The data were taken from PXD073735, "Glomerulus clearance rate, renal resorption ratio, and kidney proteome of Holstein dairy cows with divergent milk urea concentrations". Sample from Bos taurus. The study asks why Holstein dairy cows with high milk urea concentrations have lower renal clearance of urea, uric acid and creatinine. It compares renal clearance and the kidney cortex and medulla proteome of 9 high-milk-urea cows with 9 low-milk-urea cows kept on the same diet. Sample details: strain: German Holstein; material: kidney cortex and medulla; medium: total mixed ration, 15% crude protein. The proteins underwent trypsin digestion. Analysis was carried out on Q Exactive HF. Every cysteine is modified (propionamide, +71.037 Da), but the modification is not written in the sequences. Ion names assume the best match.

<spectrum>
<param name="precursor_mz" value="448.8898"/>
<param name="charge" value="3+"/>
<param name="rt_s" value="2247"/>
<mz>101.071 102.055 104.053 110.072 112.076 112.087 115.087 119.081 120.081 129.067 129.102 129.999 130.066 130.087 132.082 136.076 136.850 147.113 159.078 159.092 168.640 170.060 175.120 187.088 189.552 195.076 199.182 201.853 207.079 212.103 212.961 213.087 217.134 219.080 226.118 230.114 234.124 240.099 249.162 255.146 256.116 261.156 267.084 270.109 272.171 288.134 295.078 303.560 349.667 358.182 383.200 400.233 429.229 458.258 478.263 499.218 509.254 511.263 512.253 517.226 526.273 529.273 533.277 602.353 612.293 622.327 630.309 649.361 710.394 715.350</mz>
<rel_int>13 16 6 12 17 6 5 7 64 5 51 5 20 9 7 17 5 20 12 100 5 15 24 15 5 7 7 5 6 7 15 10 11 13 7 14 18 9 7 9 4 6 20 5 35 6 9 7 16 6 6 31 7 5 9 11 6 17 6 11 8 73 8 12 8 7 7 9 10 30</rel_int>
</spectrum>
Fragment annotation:
175.12 → y1 +R
272.17 → y2 +P
400.23 → y3 +Q
529.27 → y4 +E
715.35 → y5 +W
358.18 → y5++
230.11 → b2 +TQ
517.23 → b5 +ETG
630.31 → b6 +L
255.15 → y2-NH3
383.20 → y3-NH3
511.26 → y4-H2O
512.25 → y4-NH3
349.67 → y5-NH3++
212.10 → b2-H2O
213.09 → b2-NH3
499.22 → b5-H2O
612.29 → b6-H2O
159.08 → TG internal
226.12 → QP internal
101.07 → immonium Q
102.06 → immonium E
112.09 → immonium R-NH3
159.09 → immonium W
Best match: TQETGLWEQPR
Certainty: almost certain, 99%
PTMs: none | Elemental formula: C58H89N17O20 | Calculated mass: 1343.6470 Da | Mass error: +0.4 ppm | Bond coverage: 7 of 10 | Order taken from the database: T1-Q2, E3-G5